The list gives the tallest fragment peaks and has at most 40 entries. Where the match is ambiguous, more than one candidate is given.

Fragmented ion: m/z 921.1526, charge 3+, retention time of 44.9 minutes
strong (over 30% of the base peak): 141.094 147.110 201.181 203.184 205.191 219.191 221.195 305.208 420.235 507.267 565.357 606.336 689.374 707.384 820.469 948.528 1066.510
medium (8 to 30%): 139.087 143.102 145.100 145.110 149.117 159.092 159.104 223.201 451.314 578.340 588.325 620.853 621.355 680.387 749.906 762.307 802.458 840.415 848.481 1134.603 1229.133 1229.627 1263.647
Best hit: (+304.21)-DSVTLQWEK(+304.21)PEC(+57.02)DGGK(+304.21)
Conf.: near certain
Runners-up: none
Chemical formula: C99[13C]21H193N30[15N]3O38S | Theoretical neutral mass: 2760.4521 Da | Precursor mass error: -5.8 ppm | Intensity explained: 54% | Backbone bonds with an ion: 13 of 15 | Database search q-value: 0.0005
Ions assigned: 420.235 b(1), 1066.510 y(7), 948.528 b(6), 565.357 y(3), 707.384 b(4), 606.336 b(3), 820.469 b(5), 507.267 b(2), 689.374 b(4)-H2O, 848.481 b(9)²⁺, 159.092 imm. W, 1263.647 b(8), 451.314 y(1), 802.458 b(5)-H2O, 840.415 y(5), 578.340 a(3), 1134.603 b(7), 588.325 b(3)-H2O, 680.387 y(4), 749.906 y(8)²⁺

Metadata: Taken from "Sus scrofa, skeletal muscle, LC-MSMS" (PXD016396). The origin of the sample is Sus scrofa domesticus. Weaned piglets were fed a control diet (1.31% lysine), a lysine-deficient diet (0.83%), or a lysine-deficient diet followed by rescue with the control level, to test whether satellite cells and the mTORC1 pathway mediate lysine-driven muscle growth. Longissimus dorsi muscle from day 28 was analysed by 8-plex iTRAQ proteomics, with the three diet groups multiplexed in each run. Muscle lysed in SDS/urea buffer with PMSF, reduced with TCEP, alkylated with iodoacetamide, trypsin digested, iTRAQ 8-plex labelled, pooled and fractionated; nano-LC-MS/MS on an Orbitrap instrument. Sample details: run type: fraction series; strain: Duroc x Landrace x Large White crossbred; material: longissimus dorsi skeletal muscle; multiplexed diets: control (1.31% lysine), lysine deficiency (0.83% lysine), lysine rescue, pooled reference; fraction: 10. The protease used was trypsin. The instrument in this experiment was Orbitrap Fusion; ions were fragmented by HCD.